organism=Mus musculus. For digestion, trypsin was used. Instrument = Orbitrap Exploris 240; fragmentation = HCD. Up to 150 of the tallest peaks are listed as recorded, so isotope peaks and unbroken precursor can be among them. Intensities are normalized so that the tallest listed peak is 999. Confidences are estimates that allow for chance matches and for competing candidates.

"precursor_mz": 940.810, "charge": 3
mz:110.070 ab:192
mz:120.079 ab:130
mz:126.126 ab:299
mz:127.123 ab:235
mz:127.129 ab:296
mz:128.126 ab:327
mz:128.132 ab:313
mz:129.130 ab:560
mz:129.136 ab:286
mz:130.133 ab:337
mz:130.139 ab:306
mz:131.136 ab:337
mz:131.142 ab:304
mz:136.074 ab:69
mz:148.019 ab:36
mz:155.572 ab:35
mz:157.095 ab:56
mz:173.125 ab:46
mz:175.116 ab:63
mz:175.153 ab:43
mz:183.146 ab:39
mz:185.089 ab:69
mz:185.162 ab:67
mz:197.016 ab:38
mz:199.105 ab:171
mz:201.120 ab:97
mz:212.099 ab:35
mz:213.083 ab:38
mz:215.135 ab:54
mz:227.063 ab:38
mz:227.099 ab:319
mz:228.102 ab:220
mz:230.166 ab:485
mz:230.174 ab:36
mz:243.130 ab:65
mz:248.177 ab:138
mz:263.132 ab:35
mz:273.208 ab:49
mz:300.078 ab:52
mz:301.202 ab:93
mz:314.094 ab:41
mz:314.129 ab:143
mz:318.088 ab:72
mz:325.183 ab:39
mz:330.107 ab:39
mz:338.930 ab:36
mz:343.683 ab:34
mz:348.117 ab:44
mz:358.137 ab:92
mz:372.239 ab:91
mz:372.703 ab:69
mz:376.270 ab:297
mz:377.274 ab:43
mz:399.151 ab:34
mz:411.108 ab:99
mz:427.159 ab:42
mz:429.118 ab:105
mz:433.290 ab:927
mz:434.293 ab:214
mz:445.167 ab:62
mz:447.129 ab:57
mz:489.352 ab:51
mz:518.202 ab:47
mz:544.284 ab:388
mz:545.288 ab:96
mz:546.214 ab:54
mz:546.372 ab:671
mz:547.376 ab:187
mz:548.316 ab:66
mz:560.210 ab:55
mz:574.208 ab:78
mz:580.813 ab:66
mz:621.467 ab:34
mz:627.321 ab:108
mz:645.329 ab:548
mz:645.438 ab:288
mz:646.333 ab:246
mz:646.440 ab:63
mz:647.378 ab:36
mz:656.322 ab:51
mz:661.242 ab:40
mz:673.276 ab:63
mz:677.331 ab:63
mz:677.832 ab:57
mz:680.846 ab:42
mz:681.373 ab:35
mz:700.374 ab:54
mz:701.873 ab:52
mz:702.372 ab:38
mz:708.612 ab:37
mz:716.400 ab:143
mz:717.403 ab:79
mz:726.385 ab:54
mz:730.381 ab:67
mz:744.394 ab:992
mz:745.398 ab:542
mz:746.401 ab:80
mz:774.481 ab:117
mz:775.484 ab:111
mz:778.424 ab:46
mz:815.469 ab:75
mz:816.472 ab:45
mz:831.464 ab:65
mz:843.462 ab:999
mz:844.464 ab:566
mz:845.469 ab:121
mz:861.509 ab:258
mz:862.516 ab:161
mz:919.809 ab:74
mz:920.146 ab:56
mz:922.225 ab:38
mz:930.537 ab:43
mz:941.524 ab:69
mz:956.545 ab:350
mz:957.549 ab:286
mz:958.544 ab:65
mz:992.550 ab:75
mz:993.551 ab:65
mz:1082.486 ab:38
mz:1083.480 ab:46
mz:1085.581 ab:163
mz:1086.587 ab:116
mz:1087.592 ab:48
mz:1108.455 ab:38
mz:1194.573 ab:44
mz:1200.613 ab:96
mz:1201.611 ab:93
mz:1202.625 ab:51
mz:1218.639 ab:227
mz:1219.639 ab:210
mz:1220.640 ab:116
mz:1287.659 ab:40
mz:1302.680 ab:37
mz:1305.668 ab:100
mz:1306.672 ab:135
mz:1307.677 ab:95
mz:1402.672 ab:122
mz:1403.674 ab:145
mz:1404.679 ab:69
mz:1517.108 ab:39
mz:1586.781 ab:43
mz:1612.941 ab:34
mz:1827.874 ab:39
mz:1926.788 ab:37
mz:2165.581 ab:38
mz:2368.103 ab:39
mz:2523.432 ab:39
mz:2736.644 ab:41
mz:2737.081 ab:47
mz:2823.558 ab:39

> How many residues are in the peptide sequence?
The peptide is 23 residues long.

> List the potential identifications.
[TMT6plex]-AAGDTVVIEN[Deamidated]SDISPEMSEVIGK[TMT6plex] (confidence 99%)

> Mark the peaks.
y1 376.270
y2 433.290
y3 546.372
y4 645.438
y5 774.481
y6 861.509
y7 992.550
y9 1218.639
y10 1305.668
b1 301.202
b2 372.239
b4 544.284
b5 645.329
b6 744.394
b7 843.462
b8 956.545
b9 1085.581
b10 1200.613
b12 1402.672
b5-H2O 627.321
b6-H2O 726.385
a1 273.208
a6 716.400
a7 815.469
int. SP-CO 157.095
int. TV-CO 173.125
int. SP 185.089
int. PE-CO 199.105
int. TV 201.120
int. IE-CO 215.135
int. PE 227.099
int. IE 243.130
int. N[Deamidated]SD-H2O 300.078
int. SPE 314.129
int. N[Deamidated]SD 318.088
int. EMS-H2O 330.107
int. EMS 348.117
int. PEM 358.137
int. SPEM 445.167
int. EN[Deamidated]SD 447.129
int. PEMSE 574.208
int. PEMSEV 673.276
tag ion 230.166
reporter 126.126
reporter 127.123
reporter 127.129
reporter 128.126
reporter 128.132
reporter 129.130
reporter 129.136
reporter 130.133
reporter 130.139
reporter 131.136
reporter 131.142
y1 M+1 377.274
y2 M+1 434.293
b4 M+1 545.288
y3 M+1 547.376
b5 M+1 646.333
y4 M+1 646.440
a6 M+1 717.403
b6 M+1 745.398
b6 M+2 746.401
y5 M+1 775.484
a7 M+1 816.472
b7 M+1 844.464
b7 M+2 845.469
y6 M+1 862.516
b8 M+1 957.549
b8 M+2 958.544
y7 M+1 993.551
b9 M+1 1086.587
b9 M+2 1087.592
b10 M+1 1201.611
y9 M+1 1219.639
y9 M+2 1220.640
y10 M+1 1306.672
y10 M+2 1307.677
b12 M+1 1403.674
b12 M+2 1404.679

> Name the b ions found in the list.
b1, b2, b4, b5, b6, b7, b8, b9, b10 and b12.

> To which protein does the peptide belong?
Isoform 2 of Kinectin (Ktn1, Q61595-2), residues 1173 to 1195.

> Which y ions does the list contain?
y1, y2, y3, y4, y5, y6, y7, y9 and y10.